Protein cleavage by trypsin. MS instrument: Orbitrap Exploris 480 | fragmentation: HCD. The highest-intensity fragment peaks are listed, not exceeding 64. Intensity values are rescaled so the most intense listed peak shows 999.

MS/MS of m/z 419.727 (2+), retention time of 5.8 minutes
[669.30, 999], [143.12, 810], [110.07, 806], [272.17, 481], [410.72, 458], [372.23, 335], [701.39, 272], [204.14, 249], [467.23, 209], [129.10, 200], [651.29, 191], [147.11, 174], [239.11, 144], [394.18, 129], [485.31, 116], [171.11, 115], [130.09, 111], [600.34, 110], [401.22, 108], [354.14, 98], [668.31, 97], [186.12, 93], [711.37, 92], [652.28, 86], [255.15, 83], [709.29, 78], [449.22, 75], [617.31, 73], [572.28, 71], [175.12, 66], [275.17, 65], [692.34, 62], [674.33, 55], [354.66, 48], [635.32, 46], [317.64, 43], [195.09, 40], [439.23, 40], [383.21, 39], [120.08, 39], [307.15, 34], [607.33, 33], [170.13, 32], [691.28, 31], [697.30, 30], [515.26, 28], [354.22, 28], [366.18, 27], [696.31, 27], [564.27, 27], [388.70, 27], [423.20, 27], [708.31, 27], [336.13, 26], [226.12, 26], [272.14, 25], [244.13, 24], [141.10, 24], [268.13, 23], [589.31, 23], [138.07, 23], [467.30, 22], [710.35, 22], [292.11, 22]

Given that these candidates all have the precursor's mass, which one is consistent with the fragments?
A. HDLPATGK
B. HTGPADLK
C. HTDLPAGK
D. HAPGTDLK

C = HTDLPAGK. The matched b and y ions number 6 for A, 5 for B, 13 for C and 3 for D.

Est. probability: 99%
Peak identities:
147.11  y1
204.14  y2
275.17  y3
372.23  y4
485.31  y5
600.34  y6
701.39  y7
239.11  b2
354.14  b3
467.23  b4
564.27  b5
635.32  b6
692.34  b7
129.10  y1-H2O
130.09  y1-NH3
186.12  y2-H2O
354.22  y4-H2O
336.13  b3-H2O
449.22  b4-H2O
617.31  b6-H2O
674.33  b7-H2O
439.23  a4
607.33  a6
410.72  parent-H2O++
226.12  internal PAG
110.07  immonium H